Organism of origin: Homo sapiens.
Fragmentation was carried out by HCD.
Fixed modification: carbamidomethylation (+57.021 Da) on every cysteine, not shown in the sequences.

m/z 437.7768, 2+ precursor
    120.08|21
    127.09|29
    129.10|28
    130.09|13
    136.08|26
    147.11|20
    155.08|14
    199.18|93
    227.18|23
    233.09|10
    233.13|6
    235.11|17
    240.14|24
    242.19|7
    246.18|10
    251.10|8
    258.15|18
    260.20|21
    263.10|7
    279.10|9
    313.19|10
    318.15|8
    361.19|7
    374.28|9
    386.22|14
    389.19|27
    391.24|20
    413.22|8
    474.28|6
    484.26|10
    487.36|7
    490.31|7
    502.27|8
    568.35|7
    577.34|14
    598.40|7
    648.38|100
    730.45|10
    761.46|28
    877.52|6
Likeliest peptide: ILASVMIK, 0.99
Modifications: none | Elemental formula: C40H75N9O10S | Intensity explained: 63% | Cleavages seen: 7 of 7 | Protein match: WD repeat-containing protein 44 (WDR44, Q5JSH3) | Order taken from the database: none
Matched peaks: 129.10 -> y1-H2O; 130.09 -> y1-NH3; 147.11 -> y1; 199.18 -> a2; 227.18 -> b2; 240.14 -> int ASV-H2O; 242.19 -> y2-H2O; 258.15 -> int ASV; 260.20 -> y2; 318.15 -> int SVM; 389.19 -> int ASVM; 391.24 -> y3; 490.31 -> y4; 577.34 -> y5; 648.38 -> y6; 761.46 -> y7